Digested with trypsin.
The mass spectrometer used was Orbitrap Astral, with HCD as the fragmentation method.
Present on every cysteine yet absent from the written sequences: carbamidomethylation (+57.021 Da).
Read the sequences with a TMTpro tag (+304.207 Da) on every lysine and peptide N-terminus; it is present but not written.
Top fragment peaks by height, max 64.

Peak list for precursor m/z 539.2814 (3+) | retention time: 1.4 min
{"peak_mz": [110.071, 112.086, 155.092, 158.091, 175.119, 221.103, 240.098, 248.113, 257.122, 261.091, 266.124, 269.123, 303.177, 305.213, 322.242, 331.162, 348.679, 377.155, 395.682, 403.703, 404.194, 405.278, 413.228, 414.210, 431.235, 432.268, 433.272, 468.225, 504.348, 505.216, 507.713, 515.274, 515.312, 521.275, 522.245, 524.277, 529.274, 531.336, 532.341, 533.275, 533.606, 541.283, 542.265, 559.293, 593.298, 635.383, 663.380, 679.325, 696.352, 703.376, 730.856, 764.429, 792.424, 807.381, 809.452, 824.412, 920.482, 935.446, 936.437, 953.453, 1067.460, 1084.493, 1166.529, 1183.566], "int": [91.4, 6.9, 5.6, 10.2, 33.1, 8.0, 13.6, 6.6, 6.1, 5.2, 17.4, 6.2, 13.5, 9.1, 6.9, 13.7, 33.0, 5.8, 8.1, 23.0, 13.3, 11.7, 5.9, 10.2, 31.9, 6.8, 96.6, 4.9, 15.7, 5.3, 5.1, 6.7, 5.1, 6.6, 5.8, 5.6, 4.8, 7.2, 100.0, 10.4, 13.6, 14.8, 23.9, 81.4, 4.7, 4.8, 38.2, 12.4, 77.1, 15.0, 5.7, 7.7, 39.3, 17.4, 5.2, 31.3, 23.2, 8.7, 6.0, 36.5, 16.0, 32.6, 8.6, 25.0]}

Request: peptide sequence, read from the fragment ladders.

For the precursor at m/z 539.2814 in charge state 3+, the neutral mass is 1614.822 Da.

y ions, from the C-terminus, starting at water plus a proton (19.018):
y1 175.119: +156.101 = R
y2 303.177: +128.058 = Q
y3 431.235: +128.058 = Q
y4 559.293: +128.058 = Q
y5 696.352: +137.059 = H
y6 824.412: +128.060 = Q
y7 953.453: +129.041 = E
y8 1084.493: +131.040 = M
y9 1183.566: +99.073 = V
What is left from the last y ion to MH+: 432.26 = Q with the terminal +304.21

b series (read from the N-terminus; start 1.007, a proton):
b1 433.272: +432.265 = Q with the terminal +304.21
b2 532.341: +99.069 = V
b3 663.380: +131.039 = M
b4 792.424: +129.044 = E
b5 920.482: +128.058 = Q

QVMEQHQQQR, calculated mass 1614.822 Da, is the peptide that was matched.

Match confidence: firm, 99%
Peak labels:
110.071: imm H
112.086: imm R-NH3
158.091: y1-NH3
175.119: y1
257.122: internal-QQ
261.091: internal-ME
266.124: internal-QH
303.177: y2
305.213: tag ion
348.679: y5(2+)
404.194: y6-NH3(2+)
405.278: a1
413.228: y3-H2O
414.210: y3-NH3
431.235: y3
433.272: b1
468.225: y7-H2O(2+)
504.348: a2
515.312: b2-NH3
529.274: b6(2+)
532.341: b2
533.275: p-H2O(3+)
533.606: p-NH3(3+)
541.283: y4-H2O
542.265: y4-NH3
559.293: y4
593.298: b7(2+)
635.383: a3
663.380: b3
679.325: y5-NH3
696.352: y5
764.429: a4
792.424: b4
807.381: y6-NH3
824.412: y6
920.482: b5
935.446: y7-H2O
953.453: y7
1067.460: y8-NH3
1084.493: y8
1166.529: y9-NH3
1183.566: y9